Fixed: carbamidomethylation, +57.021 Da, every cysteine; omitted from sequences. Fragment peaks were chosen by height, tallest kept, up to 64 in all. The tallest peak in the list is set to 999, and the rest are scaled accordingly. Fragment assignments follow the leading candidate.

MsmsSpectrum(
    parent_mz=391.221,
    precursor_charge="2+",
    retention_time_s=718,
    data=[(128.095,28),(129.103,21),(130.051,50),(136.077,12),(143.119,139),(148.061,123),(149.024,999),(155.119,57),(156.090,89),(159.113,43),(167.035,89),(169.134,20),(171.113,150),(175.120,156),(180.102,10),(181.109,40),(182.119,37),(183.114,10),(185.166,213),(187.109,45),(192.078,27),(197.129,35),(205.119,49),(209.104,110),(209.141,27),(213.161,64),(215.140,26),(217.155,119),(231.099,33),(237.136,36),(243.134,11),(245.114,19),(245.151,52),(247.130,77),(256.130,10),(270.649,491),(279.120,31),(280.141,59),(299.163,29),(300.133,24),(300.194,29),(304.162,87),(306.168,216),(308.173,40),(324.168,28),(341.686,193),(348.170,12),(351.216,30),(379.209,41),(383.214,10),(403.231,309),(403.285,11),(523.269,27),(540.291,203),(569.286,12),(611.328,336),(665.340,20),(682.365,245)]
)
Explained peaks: 143.119 a2; 171.113 b2; 175.120 y1; 181.109 internal AH-CO; 209.104 internal AH; 209.141 internal HV-CO; 237.136 internal HV; 270.649 y4²⁺; 280.141 internal AAH; 304.162 y2; 306.168 y5²⁺; 308.173 internal AHV; 341.686 y6²⁺; 351.216 a4; 379.209 b4; 403.231 y3; 523.269 y4-NH3; 540.291 y4; 611.328 y5; 665.340 y6-NH3; 682.365 y6
Peptide: VAAHVQ[+0.9840]R (confidence 0.99)
Mods: deamidation on Q6
Calculated mass: 780.4242 Da
Intensity explained: 54%
Bond coverage: 6 of 6
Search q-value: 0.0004
Protein match: Filensin (BFSP1, Q12934)
Location: 51-57
Precursor neutral mass: 780.427 Da
Order not shown by the fragments: none

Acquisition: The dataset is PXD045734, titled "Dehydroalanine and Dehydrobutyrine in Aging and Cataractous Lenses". Taxon: Homo sapiens. The study quantifies dehydroalanine and dehydrobutyrine modifications on human lens proteins as a function of donor age and age-related nuclear cataract. Lenses from donors of different age groups, with or without cataract, were dissected into regions and fractionated by solubility before label-free proteomics. Digestion protease: trypsin. Spectra were recorded on Q Exactive using HCD fragmentation.